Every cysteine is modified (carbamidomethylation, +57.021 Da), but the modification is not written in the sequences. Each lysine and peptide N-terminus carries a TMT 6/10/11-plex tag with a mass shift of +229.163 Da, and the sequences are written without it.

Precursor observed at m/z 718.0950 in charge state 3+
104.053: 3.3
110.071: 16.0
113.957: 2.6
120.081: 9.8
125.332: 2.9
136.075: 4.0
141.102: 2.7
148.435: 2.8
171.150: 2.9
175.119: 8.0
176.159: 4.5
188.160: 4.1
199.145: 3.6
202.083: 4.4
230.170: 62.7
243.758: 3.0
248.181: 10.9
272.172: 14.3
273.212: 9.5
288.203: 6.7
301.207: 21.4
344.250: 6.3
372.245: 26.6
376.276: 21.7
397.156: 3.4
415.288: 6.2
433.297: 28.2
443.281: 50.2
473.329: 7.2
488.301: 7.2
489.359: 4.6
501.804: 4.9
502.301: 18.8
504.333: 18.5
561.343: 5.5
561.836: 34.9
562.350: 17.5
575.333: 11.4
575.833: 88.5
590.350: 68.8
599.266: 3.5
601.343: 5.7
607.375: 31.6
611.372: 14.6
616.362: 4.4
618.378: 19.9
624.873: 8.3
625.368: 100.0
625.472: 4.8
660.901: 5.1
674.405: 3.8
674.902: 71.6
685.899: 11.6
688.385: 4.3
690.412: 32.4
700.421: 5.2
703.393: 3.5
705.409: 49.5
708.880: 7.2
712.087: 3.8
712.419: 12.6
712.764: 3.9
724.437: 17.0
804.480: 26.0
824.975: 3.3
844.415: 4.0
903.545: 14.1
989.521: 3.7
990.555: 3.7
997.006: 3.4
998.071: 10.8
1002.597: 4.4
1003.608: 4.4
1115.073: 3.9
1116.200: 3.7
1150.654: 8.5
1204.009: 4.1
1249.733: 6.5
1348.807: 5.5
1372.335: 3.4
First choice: GKGASGSFVVVSNAGK, probability 0.99
Modified residues: only the fixed ones; Chemical formula: C87[13C]12H165N22[15N]3O27; Monoisotopic mass: 2151.2620 Da; Share of listed intensity explained: 53%; Cleavages seen: 9 of 15; Organism: Gallus gallus; Residues whose order the peaks leave open: G1-S7
Marked peaks: imm. F (120.081), internal-VV-CO (171.150), internal-VV (199.145), internal-SN (202.083), tag ion (230.170), y(1) (376.276), y(2)-H2O (415.288), y(2) (433.297), b(7)++ (502.301), y(3) (504.333), b(8)++ (575.833), y(4)-NH3 (601.343), b(9)-H2O++ (616.362), y(4) (618.378), b(9)++ (625.368), b(10)++ (674.902), y(5)-NH3 (688.385), y(5) (705.409), prec-H2O+++ (712.087), prec-NH3+++ (712.419), b(11)++ (724.437), y(6) (804.480), b(13)++ (824.975), y(7) (903.545), b(8) (1150.654), b(9) (1249.733), b(10) (1348.807)

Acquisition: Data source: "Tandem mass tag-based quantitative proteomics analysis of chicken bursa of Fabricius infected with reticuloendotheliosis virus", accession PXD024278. Organism(s): Gallus gallus. Sample conditions: strain: specific-pathogen-free chicken; material: bursa of Fabricius; fraction: 5. Digest: trypsin. The instrument in this experiment was Q Exactive Plus; ions were fragmented by HCD.